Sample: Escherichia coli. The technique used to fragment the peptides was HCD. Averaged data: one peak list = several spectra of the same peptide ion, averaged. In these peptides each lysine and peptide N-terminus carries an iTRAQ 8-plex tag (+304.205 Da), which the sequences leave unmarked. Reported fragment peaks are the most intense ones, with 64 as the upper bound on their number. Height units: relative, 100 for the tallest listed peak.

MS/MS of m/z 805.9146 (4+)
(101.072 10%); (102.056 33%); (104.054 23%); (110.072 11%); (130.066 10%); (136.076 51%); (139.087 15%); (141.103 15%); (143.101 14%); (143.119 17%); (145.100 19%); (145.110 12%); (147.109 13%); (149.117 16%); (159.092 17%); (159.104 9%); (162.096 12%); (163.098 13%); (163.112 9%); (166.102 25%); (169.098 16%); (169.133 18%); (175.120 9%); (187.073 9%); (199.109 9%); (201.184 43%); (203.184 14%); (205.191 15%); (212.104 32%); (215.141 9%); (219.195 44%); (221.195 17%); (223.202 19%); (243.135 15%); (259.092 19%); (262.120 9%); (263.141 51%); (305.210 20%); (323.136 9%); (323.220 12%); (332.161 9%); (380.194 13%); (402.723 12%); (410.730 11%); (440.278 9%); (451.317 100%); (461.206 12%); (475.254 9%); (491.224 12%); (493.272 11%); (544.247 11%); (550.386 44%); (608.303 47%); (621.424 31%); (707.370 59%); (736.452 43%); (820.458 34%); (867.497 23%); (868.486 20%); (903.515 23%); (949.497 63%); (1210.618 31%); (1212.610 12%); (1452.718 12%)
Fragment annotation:
- 451.32: y1 +K
- 550.39: y2 +V
- 621.42: y3 +A
- 736.45: y4 +N(deam)
- 493.27: b2 +GM
- 608.30: b3 +D
- 707.37: b4 +V
- 820.46: b5 +L
- 949.50: b6 +E
- 1210.62: b9 +FGG
- 141.10: internal PA-CO
- 169.10: internal PA
- 187.07: internal N(deam)A
- 212.10: internal PN
- 215.14: internal TL
- 243.14: internal LE
- 262.12: internal FGG
- 332.16: internal PAY
- 380.19: internal PNPA
- 461.21: internal PAYE
- 491.22: internal ETLM(ox)
- 102.06: imm E
- 104.05: imm M
- 136.08: imm Y
- 305.21: whole tag
Ranked matches:
- GMDVLEFGGIEPNPAYETLM(ox)N(deam)AVK | 0.85
PTMs: oxidation on M20 and deamidation on N21
Formula: C129[13C]14H226N32[15N]2O45S2
Theoretical neutral mass: 3219.6293 Da
Matched intensity: 54%
Bond coverage: 10 of 23
Taxon: Escherichia coli